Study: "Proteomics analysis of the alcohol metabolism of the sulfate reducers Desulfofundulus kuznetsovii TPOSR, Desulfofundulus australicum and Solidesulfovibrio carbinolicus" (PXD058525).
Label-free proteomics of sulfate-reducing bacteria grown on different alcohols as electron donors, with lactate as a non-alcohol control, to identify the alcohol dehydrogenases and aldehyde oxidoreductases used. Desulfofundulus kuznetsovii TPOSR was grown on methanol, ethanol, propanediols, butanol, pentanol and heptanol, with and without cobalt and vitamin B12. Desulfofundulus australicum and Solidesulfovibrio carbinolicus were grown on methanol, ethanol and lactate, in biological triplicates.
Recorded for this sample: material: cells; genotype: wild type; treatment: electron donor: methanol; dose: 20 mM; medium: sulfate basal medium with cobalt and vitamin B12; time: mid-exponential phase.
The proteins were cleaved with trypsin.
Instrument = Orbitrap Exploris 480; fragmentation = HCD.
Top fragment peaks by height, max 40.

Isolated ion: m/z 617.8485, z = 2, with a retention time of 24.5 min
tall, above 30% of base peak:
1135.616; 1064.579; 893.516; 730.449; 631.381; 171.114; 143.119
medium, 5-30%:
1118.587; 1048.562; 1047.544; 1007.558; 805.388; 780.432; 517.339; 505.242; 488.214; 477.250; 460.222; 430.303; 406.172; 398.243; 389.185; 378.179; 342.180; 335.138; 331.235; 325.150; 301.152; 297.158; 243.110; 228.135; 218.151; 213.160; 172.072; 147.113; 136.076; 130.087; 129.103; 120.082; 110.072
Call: VAGNYVNSVLAK (confident)
PTMs: none | Molecular formula: C55H91N15O17 | Error: +8.7 ppm | Bond coverage: 11 of 11 | From protein: Branched-chain-amino-acid aminotransferase (ilvE, A0A4P6HRL7) | Residues: 161-172 | Neutral mass: 1233.682 Da | Order taken from the database: none
Assignments: [(129.103, "y1-H2O"), (130.087, "y1-NH3"), (136.076, "imm Y"), (143.119, "a2"), (147.113, "y1"), (171.114, "b2"), (172.072, "internal GN"), (213.160, "internal VL"), (218.151, "y2"), (228.135, "b3"), (243.110, "internal AGN"), (301.152, "internal VNS"), (325.150, "b4-NH3"), (331.235, "y3"), (335.138, "internal GNY"), (342.180, "b4"), (406.172, "internal AGNY"), (430.303, "y4"), (477.250, "a5"), (488.214, "b5-NH3"), (505.242, "b5"), (517.339, "y5"), (631.381, "y6"), (730.449, "y7"), (805.388, "b8"), (893.516, "y8"), (1007.558, "y9"), (1047.544, "y10-NH3"), (1064.579, "y10"), (1118.587, "y11-NH3"), (1135.616, "y11")]